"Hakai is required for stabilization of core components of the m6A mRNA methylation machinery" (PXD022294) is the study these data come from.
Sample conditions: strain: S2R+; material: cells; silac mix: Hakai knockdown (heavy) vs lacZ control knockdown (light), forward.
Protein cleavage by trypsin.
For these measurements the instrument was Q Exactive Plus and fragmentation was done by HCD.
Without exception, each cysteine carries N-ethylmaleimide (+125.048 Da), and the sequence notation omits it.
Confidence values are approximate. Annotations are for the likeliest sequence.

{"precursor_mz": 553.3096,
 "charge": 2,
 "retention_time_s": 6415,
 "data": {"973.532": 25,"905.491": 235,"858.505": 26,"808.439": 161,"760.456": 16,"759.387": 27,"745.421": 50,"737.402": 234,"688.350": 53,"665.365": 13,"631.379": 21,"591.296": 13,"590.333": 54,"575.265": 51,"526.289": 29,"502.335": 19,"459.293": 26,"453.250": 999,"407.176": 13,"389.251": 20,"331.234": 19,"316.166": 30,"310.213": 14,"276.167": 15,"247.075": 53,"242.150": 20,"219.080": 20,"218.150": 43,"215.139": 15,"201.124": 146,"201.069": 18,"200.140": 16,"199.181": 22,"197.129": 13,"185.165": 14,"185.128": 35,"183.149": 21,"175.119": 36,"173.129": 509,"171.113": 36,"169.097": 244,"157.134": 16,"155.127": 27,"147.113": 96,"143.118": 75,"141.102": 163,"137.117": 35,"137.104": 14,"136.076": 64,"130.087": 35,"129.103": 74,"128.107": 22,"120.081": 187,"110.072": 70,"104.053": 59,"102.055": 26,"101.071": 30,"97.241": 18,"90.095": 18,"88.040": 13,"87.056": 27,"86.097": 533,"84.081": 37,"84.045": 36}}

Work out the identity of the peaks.
453.250 [y(8)²⁺], 86.097 [Imm-L/I], 173.129 [a(2)], 169.097 [internal PA], 905.491 [y(8)], 737.402 [y(6)], 120.081 [Imm-F], 141.102 [internal PA-CO], 808.439 [y(7)], 201.124 [b(2)], 147.113 [y(1)], 129.103 [y(1)-H2O], 104.053 [Imm-M], 590.333 [y(5)], 688.350 [internal PAFMQI], 575.265 [internal PAFMQ], 218.150 [y(2)], 84.081 [Imm-K-NH3], 84.045 [Imm-Q-NH3], 185.128 [internal IA], 130.087 [y(1)-NH3], 101.071 [Imm-Q], 316.166 [internal PAF], 459.293 [y(4)], 242.150 [internal QI], 331.234 [y(3)], 200.140 [y(2)-H2O], 157.134 [internal IA-CO], 407.176 [internal FMQ]

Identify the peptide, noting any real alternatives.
{"SLPAFMQIAK": "99%"}

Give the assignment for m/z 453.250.
m/z 453.250 is identified as y(8)²⁺, representing the last 8 residues (PAFMQIAK), charge 2+.

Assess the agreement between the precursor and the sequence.
We calculate m/z 553.3074, so the error is +4.1 ppm.